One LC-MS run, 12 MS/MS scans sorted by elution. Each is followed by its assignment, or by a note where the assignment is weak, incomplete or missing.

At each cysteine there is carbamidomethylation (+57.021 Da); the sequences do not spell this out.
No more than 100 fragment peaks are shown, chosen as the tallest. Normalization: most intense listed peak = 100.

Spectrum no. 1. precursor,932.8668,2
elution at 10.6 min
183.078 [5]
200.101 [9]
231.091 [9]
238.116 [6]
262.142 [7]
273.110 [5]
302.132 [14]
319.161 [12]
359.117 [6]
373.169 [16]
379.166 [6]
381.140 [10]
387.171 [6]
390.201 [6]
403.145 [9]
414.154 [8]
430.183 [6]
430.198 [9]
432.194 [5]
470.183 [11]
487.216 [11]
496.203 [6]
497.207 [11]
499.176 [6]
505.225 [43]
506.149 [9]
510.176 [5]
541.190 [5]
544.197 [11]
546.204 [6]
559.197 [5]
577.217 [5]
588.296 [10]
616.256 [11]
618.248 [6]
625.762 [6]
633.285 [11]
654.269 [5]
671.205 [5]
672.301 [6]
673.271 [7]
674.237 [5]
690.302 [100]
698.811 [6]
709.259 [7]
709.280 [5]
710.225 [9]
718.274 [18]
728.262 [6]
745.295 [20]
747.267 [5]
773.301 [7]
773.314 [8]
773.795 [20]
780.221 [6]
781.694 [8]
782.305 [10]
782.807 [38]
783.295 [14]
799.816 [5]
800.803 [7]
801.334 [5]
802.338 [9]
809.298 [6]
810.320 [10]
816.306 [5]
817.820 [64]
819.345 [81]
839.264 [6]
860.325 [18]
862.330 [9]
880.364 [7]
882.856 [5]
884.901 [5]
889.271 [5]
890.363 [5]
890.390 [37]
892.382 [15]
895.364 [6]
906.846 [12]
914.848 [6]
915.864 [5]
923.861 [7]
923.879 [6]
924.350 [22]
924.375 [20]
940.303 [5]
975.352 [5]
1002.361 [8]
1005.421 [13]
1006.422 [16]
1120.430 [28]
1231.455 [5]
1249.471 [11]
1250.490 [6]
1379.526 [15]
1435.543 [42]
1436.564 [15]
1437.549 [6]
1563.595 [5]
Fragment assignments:
262.142  y2
390.201  y3
505.225  y4
633.285  y5
690.302  y6
819.345  y7
890.390  y8
1005.421  y9
1120.430  y10
1249.471  y11
1435.543  y13
718.274  y13++
1563.595  y14
782.305  y14++
817.820  y15++
302.132  b3
430.198  b4
487.216  b5
616.256  b6
745.295  b7
860.325  b8
975.352  b9
373.169  y3-NH3
672.301  y6-H2O
673.271  y6-NH3
801.334  y7-H2O
1231.455  y11-H2O
709.280  y13-H2O++
773.301  y14-H2O++
773.795  y14-NH3++
809.298  y15-NH3++
470.183  b5-NH3
728.262  b7-NH3
923.861  prec-H2O++
924.350  prec-NH3++
200.101  int. AQ
359.117  int. DQD
1006.422  y9 isotope
Proposed sequence: TEAQGEEDDAEGQDQDK
ID confidence: almost certain

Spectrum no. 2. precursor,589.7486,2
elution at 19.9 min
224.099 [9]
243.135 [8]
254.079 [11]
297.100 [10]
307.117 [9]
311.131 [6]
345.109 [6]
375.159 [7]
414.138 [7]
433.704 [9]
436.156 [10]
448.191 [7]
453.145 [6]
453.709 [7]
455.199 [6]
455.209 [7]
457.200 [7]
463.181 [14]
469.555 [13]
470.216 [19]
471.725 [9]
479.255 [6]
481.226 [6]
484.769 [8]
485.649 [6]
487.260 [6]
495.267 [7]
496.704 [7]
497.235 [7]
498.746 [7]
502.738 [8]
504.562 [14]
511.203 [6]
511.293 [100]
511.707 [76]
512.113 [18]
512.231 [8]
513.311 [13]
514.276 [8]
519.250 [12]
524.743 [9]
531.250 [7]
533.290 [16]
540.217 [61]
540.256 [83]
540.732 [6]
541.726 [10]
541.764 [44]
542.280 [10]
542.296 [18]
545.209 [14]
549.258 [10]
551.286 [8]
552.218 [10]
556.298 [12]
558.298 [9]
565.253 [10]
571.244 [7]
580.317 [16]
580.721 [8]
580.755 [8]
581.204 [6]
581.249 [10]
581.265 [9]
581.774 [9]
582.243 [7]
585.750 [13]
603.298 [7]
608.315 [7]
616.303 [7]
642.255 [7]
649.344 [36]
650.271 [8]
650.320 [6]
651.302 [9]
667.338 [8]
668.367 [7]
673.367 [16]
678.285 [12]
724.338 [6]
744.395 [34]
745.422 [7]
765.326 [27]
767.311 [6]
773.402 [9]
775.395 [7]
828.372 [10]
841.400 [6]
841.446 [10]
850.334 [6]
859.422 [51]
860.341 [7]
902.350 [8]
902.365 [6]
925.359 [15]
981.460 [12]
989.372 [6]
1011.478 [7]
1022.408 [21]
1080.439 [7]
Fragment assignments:
511.293  y5
678.285  y6
765.326  y7
925.359  y8
463.181  y8++
1022.408  y9
511.707  y9++
540.217  y10++
580.317  y6-H3PO4
981.460  y10-H3PO4
Proposed sequence: VGPCSS(+79.97)PPAAR
ID confidence: almost certain

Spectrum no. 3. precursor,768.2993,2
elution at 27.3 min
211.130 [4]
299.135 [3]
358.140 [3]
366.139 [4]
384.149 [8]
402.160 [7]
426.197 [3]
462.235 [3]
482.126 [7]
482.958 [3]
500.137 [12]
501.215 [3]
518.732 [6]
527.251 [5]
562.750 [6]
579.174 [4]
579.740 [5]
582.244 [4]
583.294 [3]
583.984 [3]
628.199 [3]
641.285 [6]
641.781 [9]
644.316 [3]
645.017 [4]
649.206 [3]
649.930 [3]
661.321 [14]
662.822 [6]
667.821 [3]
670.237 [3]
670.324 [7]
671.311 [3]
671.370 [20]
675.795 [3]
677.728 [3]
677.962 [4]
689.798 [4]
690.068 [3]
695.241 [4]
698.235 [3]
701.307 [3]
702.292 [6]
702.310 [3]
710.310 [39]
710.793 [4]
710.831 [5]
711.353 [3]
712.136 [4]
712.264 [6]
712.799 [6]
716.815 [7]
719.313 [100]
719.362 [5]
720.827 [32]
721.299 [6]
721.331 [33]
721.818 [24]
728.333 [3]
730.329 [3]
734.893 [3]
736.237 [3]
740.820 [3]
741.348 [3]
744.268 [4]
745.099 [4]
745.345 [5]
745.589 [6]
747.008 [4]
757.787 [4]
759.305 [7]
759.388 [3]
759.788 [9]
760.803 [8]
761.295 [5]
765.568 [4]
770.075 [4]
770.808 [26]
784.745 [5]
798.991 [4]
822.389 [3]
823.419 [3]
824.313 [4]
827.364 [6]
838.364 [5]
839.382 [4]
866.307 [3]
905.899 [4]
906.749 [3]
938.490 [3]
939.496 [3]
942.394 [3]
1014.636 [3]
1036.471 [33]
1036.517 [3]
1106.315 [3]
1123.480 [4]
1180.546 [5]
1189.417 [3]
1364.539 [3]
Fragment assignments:
671.370  y6
838.364  y7
1036.471  y9
518.732  y9++
1180.546  y11
641.285  y12++
500.137  b5
698.235  b7
1189.417  b11
938.490  y9-H3PO4
582.244  y11-NH3++
675.795  y13-H3PO4++
402.160  b5-H3PO4
482.126  b5-H2O
579.174  b6-H2O
719.313  prec-H3PO4++
759.305  prec-H2O++
759.788  prec-NH3++
641.781  y12++ isotope
939.496  y9-H3PO4 isotope
Proposed sequence: SS(+79.97)TGSPTS(+79.97)PLNAEK
ID confidence: about even
Not ruled out: S(+79.97)STGSPTS(+79.97)PLNAEK, less likely; SST(+79.97)GSPTS(+79.97)PLNAEK, less likely; SSTGS(+79.97)PTS(+79.97)PLNAEK, less likely
These differ only in where the modification sits.

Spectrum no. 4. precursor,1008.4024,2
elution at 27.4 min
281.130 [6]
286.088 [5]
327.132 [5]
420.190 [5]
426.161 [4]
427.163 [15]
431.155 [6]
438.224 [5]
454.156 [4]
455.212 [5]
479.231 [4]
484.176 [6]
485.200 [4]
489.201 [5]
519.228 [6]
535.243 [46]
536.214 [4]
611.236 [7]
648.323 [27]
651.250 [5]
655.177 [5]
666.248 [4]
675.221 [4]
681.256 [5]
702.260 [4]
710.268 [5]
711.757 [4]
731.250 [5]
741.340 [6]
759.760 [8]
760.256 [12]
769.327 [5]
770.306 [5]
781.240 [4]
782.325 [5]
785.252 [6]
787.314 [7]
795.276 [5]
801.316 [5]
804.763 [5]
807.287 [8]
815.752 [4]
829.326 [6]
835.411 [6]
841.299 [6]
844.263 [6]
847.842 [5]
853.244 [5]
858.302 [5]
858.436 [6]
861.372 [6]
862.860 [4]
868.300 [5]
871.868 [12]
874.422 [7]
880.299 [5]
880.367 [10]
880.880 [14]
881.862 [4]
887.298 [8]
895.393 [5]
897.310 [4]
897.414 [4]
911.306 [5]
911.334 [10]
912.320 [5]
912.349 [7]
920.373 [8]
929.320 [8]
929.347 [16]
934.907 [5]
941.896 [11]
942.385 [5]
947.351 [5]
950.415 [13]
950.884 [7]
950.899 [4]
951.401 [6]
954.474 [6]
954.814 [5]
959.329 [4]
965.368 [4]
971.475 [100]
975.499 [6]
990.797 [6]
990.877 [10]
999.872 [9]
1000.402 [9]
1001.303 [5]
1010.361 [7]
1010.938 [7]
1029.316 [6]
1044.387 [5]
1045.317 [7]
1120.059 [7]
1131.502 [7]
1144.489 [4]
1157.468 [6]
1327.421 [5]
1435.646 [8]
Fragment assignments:
535.243  y5
648.323  y6
874.422  y8
971.475  y9
1131.502  y10
1045.317  b10
880.367  y17-H3PO4++
485.200  b6-H2O
787.314  b9-H3PO4
947.351  b10-H3PO4
1044.387  b11-H3PO4
999.872  prec-NH3++
Proposed sequence: ASSAGES(+79.97)NTCPPEIGTSDR
ID confidence: about even
Not ruled out: ASSAGESNT(+79.97)CPPEIGTSDR, less likely; ASS(+79.97)AGESNTCPPEIGTSDR, less likely; AS(+79.97)SAGESNTCPPEIGTSDR, less likely
These differ only in where the modification sits.

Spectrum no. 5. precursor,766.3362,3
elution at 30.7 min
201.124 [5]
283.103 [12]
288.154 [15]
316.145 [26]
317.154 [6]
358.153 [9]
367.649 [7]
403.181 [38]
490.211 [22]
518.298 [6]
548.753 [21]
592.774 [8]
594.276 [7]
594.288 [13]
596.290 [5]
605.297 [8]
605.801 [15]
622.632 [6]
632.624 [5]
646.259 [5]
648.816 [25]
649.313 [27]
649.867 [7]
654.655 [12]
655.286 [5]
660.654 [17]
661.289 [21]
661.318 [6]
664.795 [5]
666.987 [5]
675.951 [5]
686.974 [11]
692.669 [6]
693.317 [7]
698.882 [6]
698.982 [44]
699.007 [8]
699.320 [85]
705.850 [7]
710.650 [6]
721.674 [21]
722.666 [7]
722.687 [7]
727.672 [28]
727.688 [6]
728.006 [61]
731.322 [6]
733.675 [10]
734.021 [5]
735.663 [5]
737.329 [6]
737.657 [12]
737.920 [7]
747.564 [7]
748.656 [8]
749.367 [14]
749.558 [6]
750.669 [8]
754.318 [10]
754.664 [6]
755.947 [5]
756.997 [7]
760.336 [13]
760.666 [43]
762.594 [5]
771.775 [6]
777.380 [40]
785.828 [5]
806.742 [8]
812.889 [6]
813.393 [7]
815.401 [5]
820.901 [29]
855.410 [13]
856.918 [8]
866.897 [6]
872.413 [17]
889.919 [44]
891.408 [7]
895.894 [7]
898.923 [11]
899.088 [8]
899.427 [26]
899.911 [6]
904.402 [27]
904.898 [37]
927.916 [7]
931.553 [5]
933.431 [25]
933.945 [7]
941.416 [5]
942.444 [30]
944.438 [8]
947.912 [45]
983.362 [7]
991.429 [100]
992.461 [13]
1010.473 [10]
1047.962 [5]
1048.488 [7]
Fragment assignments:
815.401  y7
872.413  y8
548.753  y10++
605.297  y11++
648.816  y12++
777.380  y15++
820.901  y16++
904.402  y17++
947.912  y18++
991.429  y19++
661.289  y19+++
1047.962  y20++
698.982  y20+++
737.329  y21+++
316.145  b3
403.181  b4
490.211  b5
855.410  y8-NH3
992.461  y9-NH3
596.290  y11-H2O++
895.894  y17-NH3++
898.923  y18-H3PO4++
942.444  y19-H3PO4++
646.259  b7-H3PO4
983.362  b10-H2O
944.438  b20-H3PO4++
288.154  a3
733.675  prec-H3PO4+++
760.336  prec-H2O+++
760.666  prec-NH3+++
201.124  int. LS
649.313  y12++ isotope
699.320  y20+++ isotope
737.657  y21+++ isotope
904.898  y17++ isotope
Proposed sequence: SDLSSS(+79.97)SGSLSLSHGSSSLEHR
ID confidence: highly likely
Not ruled out: SDLSSSS(+79.97)GSLSLSHGSSSLEHR, less likely
These differ only in where the modification sits.

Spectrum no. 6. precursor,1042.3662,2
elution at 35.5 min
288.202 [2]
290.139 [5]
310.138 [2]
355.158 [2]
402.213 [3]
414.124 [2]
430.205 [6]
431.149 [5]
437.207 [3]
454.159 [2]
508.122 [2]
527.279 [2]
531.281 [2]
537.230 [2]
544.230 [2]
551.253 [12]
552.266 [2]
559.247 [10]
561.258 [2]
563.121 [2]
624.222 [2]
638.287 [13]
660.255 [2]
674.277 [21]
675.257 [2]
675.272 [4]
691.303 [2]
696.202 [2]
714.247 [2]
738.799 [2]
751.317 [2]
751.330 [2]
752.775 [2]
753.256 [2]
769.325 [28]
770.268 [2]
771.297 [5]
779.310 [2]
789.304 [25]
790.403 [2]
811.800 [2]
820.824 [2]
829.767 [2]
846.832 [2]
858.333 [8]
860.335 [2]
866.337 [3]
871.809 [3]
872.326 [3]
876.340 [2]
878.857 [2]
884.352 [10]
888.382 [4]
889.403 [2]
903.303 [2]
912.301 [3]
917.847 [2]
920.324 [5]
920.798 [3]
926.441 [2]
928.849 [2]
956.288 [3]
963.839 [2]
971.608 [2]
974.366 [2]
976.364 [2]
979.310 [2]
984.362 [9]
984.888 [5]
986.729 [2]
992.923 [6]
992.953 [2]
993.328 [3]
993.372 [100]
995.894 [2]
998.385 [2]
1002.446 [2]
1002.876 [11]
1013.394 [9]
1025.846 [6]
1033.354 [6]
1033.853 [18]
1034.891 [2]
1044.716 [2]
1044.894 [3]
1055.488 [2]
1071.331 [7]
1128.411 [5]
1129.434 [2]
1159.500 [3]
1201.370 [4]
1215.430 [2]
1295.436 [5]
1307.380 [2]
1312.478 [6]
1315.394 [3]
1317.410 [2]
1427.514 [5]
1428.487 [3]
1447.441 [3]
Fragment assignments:
769.325  y6
884.352  y7
1013.394  y8
1128.411  y9
1071.331  b9
1315.394  b11
751.317  y6-H2O
866.337  y7-H2O
551.253  y10-H3PO4++
858.333  b8-H3PO4
993.372  prec-H3PO4++
1033.354  prec-H2O++
1033.853  prec-NH3++
Proposed sequence: S(+79.97)SDNQWSADEDEGQLS(+79.97)R
ID confidence: about even
Not ruled out: SSDNQWS(+79.97)ADEDEGQLS(+79.97)R, less likely; SS(+79.97)DNQWSADEDEGQLS(+79.97)R, less likely
These differ only in where the modification sits.

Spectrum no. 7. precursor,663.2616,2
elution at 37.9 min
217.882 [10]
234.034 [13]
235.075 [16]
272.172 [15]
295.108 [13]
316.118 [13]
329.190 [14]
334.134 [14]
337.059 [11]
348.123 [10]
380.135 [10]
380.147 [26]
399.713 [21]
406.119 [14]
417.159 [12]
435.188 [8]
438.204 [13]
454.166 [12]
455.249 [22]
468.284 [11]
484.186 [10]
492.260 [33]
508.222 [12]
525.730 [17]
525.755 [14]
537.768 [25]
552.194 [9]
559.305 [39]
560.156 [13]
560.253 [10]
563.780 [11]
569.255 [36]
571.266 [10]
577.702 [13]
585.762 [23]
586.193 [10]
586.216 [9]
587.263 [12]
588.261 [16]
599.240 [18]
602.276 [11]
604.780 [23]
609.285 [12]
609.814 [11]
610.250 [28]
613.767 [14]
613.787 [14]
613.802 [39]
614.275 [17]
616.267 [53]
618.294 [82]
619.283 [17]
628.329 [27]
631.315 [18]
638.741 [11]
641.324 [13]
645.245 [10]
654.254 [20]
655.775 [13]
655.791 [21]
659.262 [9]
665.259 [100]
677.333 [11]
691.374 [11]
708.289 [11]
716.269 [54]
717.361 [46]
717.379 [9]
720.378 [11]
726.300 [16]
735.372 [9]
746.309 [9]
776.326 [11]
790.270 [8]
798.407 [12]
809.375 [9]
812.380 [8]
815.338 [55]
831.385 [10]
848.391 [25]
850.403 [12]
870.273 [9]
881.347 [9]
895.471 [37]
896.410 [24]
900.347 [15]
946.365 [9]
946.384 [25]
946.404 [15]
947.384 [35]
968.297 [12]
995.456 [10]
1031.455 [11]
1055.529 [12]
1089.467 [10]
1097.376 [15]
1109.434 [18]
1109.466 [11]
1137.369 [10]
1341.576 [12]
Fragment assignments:
272.172  y2
329.190  y3
492.260  y4
659.262  y5
716.269  y6
815.338  y7
946.384  y8
1109.434  y9
380.147  b3
610.250  b5
618.294  y6-H3PO4
717.361  y7-H3PO4
614.275  prec-H3PO4++
654.254  prec-H2O++
Proposed sequence: TDYMVGS(+79.97)YGPR
ID confidence: almost certain

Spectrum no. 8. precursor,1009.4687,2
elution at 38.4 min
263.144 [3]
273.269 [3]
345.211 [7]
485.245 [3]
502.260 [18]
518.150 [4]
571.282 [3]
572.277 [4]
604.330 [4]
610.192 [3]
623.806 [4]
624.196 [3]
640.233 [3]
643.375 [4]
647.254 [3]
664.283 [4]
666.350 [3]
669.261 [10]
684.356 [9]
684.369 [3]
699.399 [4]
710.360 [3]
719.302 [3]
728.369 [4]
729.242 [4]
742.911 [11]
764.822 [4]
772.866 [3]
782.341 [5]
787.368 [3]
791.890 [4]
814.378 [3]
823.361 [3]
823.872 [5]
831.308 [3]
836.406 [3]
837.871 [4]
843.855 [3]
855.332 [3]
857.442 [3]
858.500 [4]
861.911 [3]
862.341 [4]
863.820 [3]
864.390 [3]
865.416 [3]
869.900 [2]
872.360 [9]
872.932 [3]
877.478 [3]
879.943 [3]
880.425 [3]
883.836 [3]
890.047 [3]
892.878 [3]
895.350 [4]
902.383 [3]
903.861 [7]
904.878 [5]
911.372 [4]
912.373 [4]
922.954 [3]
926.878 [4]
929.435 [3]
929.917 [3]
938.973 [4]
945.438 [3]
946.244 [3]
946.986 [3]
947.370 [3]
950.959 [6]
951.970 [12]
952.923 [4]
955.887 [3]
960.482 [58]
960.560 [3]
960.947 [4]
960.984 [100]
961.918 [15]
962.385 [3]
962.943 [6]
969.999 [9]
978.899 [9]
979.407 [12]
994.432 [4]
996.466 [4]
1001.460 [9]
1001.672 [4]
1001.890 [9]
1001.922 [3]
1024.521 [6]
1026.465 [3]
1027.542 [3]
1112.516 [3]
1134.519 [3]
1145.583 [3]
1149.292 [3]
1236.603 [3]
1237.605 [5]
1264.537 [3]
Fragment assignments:
502.260  y4
669.261  y5
782.341  y6
994.432  y8
263.144  b2
1024.521  b8
1236.603  b10
571.282  y5-H3PO4
684.369  y6-H3PO4
772.866  y13-H3PO4++
869.900  y14-NH3++
666.350  b11-H2O++
960.482  prec-H3PO4++
960.984  prec-H3PO4++ isotope
Proposed sequence: YVLSNQYRPDIS(+79.97)PTER
ID confidence: highly likely

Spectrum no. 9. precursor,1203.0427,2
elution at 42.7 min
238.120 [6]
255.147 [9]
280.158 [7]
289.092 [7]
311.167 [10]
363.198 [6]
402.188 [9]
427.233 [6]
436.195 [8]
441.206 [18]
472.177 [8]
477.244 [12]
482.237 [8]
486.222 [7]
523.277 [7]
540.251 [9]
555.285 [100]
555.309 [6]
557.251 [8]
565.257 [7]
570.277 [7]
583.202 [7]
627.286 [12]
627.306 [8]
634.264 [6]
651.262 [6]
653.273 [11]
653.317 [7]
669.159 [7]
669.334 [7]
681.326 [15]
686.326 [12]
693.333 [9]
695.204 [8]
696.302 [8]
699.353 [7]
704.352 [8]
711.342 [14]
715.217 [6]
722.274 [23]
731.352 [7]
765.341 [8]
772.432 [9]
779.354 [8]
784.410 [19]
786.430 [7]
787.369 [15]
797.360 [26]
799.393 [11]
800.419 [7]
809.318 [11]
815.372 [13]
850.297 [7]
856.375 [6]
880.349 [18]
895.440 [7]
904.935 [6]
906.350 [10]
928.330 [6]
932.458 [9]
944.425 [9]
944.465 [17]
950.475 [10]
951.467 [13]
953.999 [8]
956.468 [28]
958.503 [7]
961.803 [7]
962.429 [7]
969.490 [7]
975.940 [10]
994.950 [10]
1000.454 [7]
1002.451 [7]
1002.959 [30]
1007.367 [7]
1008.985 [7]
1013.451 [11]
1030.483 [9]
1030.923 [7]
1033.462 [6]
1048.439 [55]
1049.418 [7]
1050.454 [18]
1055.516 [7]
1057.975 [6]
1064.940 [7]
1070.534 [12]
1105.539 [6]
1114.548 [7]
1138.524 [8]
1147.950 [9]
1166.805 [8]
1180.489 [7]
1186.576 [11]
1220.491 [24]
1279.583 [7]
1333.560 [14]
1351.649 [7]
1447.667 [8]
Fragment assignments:
555.285  y5
722.274  y6
809.318  y7
880.349  y8
1048.439  y10
1220.491  y12
1333.560  y13
1002.451  y20++
402.188  b3
627.286  b5
815.372  b7
441.206  y4-NH3
711.342  y7-H3PO4
950.475  y10-H3PO4
904.935  y19-H3PO4++
1057.975  y21-NH3++
696.302  b6-H2O
797.360  b7-H2O
787.369  a7
Proposed sequence: LCQPQSTGSLLGDPAASS(+79.97)PPGER
ID confidence: highly likely

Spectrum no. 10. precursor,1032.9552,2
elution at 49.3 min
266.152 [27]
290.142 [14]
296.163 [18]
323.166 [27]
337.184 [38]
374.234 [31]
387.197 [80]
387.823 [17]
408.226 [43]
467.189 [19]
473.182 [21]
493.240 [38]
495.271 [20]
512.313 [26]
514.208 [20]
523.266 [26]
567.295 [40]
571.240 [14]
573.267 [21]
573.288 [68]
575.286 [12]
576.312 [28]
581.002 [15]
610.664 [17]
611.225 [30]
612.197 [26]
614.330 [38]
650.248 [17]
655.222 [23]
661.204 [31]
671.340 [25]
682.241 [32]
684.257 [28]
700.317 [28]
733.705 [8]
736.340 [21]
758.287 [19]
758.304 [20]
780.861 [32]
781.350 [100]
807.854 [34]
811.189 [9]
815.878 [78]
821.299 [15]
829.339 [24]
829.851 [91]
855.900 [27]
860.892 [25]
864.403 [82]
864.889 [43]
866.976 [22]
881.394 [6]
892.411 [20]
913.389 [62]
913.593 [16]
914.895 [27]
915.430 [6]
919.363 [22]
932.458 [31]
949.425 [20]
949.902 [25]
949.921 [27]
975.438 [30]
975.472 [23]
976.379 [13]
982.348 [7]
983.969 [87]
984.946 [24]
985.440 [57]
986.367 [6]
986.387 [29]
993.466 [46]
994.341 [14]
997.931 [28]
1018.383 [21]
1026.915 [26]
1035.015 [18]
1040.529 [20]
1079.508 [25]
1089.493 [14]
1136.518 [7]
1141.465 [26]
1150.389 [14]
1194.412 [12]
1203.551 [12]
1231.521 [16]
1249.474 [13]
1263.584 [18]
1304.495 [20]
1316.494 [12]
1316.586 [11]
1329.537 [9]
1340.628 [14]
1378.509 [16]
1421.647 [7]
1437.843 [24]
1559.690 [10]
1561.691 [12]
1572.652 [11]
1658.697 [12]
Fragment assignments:
290.142  y2
387.197  y3
573.288  y4
736.340  y5
1136.518  y9
829.339  y14++
913.389  y16++
337.184  b4
408.226  b5
576.312  b7
1559.690  y14-H3PO4
815.878  y15-H3PO4++
864.403  y16-H3PO4++
983.969  prec-H3PO4++
Proposed sequence: APAPAPAES(+79.97)GESLAYWPDR
ID confidence: more likely than not
Not ruled out: APAPAPAESGES(+79.97)LAYWPDR, less likely
These differ only in where the modification sits.

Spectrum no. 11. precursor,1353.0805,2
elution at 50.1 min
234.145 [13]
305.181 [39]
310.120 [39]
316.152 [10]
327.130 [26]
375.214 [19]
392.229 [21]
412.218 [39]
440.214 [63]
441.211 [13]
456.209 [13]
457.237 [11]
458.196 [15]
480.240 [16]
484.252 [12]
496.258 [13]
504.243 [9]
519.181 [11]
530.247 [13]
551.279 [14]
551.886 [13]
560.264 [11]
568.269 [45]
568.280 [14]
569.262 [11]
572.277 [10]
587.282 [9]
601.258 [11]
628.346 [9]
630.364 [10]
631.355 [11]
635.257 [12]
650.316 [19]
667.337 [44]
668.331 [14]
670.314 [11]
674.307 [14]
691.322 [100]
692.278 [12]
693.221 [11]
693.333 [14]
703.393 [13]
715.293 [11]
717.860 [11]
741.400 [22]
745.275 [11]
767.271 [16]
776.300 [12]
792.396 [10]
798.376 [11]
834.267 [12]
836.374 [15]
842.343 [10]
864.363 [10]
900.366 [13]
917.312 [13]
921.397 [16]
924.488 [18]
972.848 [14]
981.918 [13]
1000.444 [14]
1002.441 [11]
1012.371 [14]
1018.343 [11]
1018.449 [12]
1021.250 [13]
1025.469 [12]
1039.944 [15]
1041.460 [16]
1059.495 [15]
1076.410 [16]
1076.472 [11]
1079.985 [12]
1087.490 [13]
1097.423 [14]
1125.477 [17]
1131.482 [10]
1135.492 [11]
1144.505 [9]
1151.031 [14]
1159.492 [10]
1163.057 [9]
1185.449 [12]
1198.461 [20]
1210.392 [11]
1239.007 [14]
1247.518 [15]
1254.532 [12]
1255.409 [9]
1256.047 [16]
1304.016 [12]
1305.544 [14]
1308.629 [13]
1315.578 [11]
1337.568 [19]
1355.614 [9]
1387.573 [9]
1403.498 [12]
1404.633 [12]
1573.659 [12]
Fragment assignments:
234.145  y2
305.181  y3
691.322  y7
1018.449  y10
1185.449  y11
1387.573  y13
457.237  b4
674.307  y7-NH3
1000.444  y10-H2O
1087.490  y11-H3PO4
635.257  y12-NH3++
1404.633  y14-H3PO4
327.130  b3-NH3
440.214  b4-NH3
568.269  b5-NH3
667.337  b6-NH3
504.243  int. QVFE
Proposed sequence: QSQIQVFEDGADTTS(+79.97)PETPDSSASK
ID confidence: about even
Not ruled out: QSQIQVFEDGADTTSPET(+79.97)PDSSASK, less likely
These differ only in where the modification sits.

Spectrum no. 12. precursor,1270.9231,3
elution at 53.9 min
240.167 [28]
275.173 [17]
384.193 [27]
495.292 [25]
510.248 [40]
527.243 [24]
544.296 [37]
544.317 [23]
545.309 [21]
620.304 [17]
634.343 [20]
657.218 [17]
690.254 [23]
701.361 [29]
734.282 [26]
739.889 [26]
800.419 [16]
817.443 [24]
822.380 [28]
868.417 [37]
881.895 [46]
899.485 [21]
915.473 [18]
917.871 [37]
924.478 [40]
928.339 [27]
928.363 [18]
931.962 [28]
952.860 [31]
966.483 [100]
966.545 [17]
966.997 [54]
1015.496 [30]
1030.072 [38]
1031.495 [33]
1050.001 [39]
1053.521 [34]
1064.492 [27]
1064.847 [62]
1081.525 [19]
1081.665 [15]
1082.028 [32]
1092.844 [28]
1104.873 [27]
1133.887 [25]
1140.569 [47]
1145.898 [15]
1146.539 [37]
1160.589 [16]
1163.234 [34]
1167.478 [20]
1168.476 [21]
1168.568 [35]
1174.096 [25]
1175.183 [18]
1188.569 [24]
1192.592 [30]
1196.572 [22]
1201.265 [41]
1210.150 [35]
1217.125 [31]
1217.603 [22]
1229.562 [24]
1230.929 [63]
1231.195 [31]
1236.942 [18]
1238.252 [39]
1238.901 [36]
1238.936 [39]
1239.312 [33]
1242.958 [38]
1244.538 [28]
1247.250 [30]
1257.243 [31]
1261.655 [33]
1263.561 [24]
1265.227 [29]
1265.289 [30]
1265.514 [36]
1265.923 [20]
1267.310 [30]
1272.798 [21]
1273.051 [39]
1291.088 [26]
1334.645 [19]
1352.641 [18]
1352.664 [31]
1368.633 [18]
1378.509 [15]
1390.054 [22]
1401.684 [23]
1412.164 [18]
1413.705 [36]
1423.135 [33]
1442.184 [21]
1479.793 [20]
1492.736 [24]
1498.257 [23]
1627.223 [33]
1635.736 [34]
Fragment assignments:
275.173  y3
544.317  y6
928.363  y9
1378.509  y13
1423.135  y28++
966.483  b10
1053.521  b11
1140.569  b12
739.889  b15++
931.962  b19++
1081.525  b22++
1217.125  b25++
1442.184  b29++
1263.561  y25-NH3++
1015.496  b21-NH3++
1238.252  prec-H3PO4+++
1265.227  prec-NH3+++
1082.028  b22++ isotope
Proposed sequence: KEGITGPPADSSKPIGPDDAIDALSSDFTCGS(+79.97)PTAAGK
ID confidence: highly likely

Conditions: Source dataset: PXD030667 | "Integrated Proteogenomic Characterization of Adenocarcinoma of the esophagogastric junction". Species of origin: Homo sapiens. The protease used was trypsin. The instrument was autoflex.